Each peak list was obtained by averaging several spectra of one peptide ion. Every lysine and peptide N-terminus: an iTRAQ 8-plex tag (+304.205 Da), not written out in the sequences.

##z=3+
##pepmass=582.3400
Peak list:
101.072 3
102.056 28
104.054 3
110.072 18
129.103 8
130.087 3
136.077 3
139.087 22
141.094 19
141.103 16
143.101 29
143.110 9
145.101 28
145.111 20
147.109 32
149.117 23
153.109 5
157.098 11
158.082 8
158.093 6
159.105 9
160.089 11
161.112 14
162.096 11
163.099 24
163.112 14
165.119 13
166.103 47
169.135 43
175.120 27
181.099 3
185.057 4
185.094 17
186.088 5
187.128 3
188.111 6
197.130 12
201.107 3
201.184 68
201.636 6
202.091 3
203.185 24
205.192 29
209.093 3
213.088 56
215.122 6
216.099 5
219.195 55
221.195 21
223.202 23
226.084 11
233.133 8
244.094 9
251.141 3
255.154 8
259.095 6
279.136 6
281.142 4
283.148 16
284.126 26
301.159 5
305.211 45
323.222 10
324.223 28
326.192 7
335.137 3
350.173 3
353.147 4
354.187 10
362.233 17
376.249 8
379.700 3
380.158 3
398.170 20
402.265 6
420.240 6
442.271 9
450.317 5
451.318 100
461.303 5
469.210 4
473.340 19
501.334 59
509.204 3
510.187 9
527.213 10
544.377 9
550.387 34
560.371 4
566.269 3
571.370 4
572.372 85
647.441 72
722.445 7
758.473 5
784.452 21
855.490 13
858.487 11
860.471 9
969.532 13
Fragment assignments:
mz,ion
451.318,y1+
550.387,y2+
647.441,y3+
324.223,y3++
402.265,b1+
501.334,b2+
572.372,b3+
784.452,b5+
855.490,b6+
969.532,b7+
758.473,y4-H2O+
473.340,a2+
544.377,a3+
284.126,internal APD
398.170,internal PDAN
527.213,internal PDANE
102.056,imm. E
305.211,cleaved tag
Suggested sequence: PVAPDANEPVK
Confidence: 99%
Also possible: none in contention
Mods: only the fixed ones
Formula: C64[13C]14H129N19[15N]2O23
Theoretical neutral mass: 1743.9981 Da
Bond coverage: 9 of 10
Source protein: Lipoyl synthase (lipA, P60716)
Location: 108-118
Organism: Escherichia coli

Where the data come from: The biological source of the sample is Escherichia coli. Fragmentation by HCD.